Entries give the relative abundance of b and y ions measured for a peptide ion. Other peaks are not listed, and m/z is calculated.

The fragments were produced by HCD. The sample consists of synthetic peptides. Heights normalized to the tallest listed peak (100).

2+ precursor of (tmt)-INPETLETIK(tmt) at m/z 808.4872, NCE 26
343.254 87 b1
376.276 61 y1
457.297 100 b2
489.360 14 y2
554.350 3 b3
580.342 5 y8^2
590.407 39 y3
637.364 8 y9^2
683.393 20 b4
719.450 20 y4
784.440 16 b5
832.534 15 y5
897.524 12 b6
933.582 23 y6
1026.567 28 b7
1127.615 15 b8
1159.677 82 y8
1240.699 20 b9
1273.720 61 y9

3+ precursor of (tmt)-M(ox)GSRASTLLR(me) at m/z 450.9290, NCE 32
189.135 93 y1
302.219 17 y2
339.184 16 b4^2
377.206 5 b1
415.303 28 y3
415.764 21 y7^2
434.227 6 b2
459.280 13 y8^2
468.742 8 b7^2
487.791 100 y9^2
516.350 29 y4
525.284 28 b8^2
581.826 21 b9^2
603.382 39 y5
674.420 41 y6

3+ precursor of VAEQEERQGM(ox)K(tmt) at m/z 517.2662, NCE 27
171.113 33 b2
300.155 6 b3
376.276 5 y1
432.750 10 y5^2
497.271 25 y6^2
561.792 46 y7^2
625.822 58 y8^2
690.343 100 y9^2
725.862 68 y10^2

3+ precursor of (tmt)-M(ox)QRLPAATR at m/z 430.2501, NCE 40
175.119 70 y1
258.150 17 y5^2
276.167 6 y2
331.186 5 b3^2
347.204 16 y3
377.206 7 b1
392.743 6 y7^2
418.241 26 y4
436.255 1 b5^2
456.772 21 y8^2
471.773 2 b6^2
505.264 3 b2
507.292 2 b7^2
515.294 100 y5
628.378 22 y6

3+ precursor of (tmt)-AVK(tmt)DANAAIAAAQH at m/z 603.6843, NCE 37
156.077 62 y1
284.135 3 y2
301.207 2 b1
355.172 4 y3
379.270 1 b3^2
400.276 1 b2
426.210 3 y4
436.784 19 b4^2
472.302 3 b5^2
497.247 2 y5
529.324 10 b6^2
564.843 30 b7^2
600.361 100 b8^2
610.331 1 y6
656.903 49 b9^2
692.422 58 b10^2
727.940 32 b11^2
763.459 11 b12^2
827.488 4 b13^2
1128.678 1 b7
1199.715 1 b8

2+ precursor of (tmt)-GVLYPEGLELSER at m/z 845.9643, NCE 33
175.119 36 y1
287.192 21 b1
386.260 64 b2
499.344 79 b3
504.278 29 y4
662.407 100 b4
803.426 29 y7
888.503 14 b6
945.524 14 b7
1029.521 79 y9
1058.608 14 b8
1187.651 21 b9
1192.584 36 y10
1305.668 29 y11

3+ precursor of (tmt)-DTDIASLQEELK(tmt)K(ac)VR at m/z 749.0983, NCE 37
175.119 45 y1
274.187 6 y2
345.197 29 b1
401.279 2 y4^2
444.293 12 y3
446.245 8 b2
457.821 24 y5^2
522.342 20 y6^2
561.272 100 b3
586.864 8 y7^2
650.893 7 y8^2
674.356 38 b4
707.435 13 y9^2
745.393 42 b5
750.951 15 y10^2
786.470 19 y11^2
801.551 7 y4
832.425 46 b6
843.012 35 y12^2
900.525 6 y13^2
901.501 10 b12^2
914.635 12 y5
945.509 16 b7
951.049 17 y14^2
986.554 10 b13^2
1036.088 25 b14^2
1073.568 7 b8
1172.720 15 y7
1202.610 4 b9
1300.779 11 y8
1331.653 4 b10
1500.895 6 y10
1571.932 4 y11

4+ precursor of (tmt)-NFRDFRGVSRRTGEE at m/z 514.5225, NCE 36
148.060 9 y1
324.195 7 b3^2
344.213 5 b1
355.865 3 b6^3
374.872 2 b7^3
381.708 33 b4^2
382.871 4 y10^3
431.893 100 y11^3
470.236 10 y12^3
488.939 2 b10^3
491.282 5 b2
495.752 10 y9^2
533.293 2 b6^2
573.802 4 y10^2
591.273 3 y5
647.337 13 y11^2
704.850 4 y12^2
762.410 20 b4

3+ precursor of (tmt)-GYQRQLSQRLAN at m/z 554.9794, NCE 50
133.061 23 y1
204.098 5 y2
287.192 92 b1
367.711 52 b4^2
431.740 32 b5^2
450.255 100 b2
473.283 10 y4
488.282 14 b6^2
531.798 24 b7^2
578.314 61 b3
595.828 28 b8^2
601.342 10 y5
688.374 26 y6
734.415 10 b4
801.458 16 y7
929.516 11 y8
1190.648 4 b8

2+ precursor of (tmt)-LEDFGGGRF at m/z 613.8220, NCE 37
166.086 23 y1
322.187 4 y2
343.254 22 b1
472.297 18 b2
493.252 35 y5
531.282 11 b8^2
587.324 100 b3
640.320 71 y6
734.392 12 b4
755.347 13 y7
791.414 20 b5
848.435 17 b6
884.390 14 y8
905.457 16 b7

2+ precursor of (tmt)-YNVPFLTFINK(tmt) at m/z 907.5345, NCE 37
376.276 20 y1
393.234 26 b1
490.319 33 y2
507.276 100 b2
603.403 18 y3
606.345 69 b3
703.398 3 b4
750.471 17 y4
850.466 13 b5
851.519 22 y5
963.550 8 b6
964.603 12 y6
1064.598 7 b7
1111.671 5 y7
1208.724 52 y8
1211.666 4 b8
1307.792 3 y9
1324.750 3 b9
1421.835 4 y10
1438.793 1 b10

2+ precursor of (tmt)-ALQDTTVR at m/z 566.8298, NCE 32
175.119 63 y1
301.207 19 b1
414.291 10 b2
476.283 91 y4
542.350 11 b3
591.310 4 y5
657.377 100 b4
719.368 14 y6
758.425 15 b5
832.452 20 y7
859.472 47 b6
958.541 20 b7

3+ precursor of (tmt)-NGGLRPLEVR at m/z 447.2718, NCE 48
175.119 100 y1
274.187 89 y2
344.213 24 b1
364.224 19 b5^2
401.235 36 b2
403.230 13 y3
412.751 6 b6^2
458.256 89 b3
469.293 7 b7^2
516.314 17 y4
533.814 4 b8^2
571.340 18 b4
613.367 46 y5

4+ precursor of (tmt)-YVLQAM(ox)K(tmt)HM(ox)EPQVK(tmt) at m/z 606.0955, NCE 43
302.205 2 y3^2
350.731 18 y4^2
376.276 100 y1
393.234 44 b1
475.344 81 y2
482.616 11 b8^3
492.302 86 b2
603.403 29 y3
605.386 58 b3
654.891 15 b7^2
700.456 80 y4
723.421 4 b8^2
733.445 29 b4
804.482 17 b5
829.498 8 y5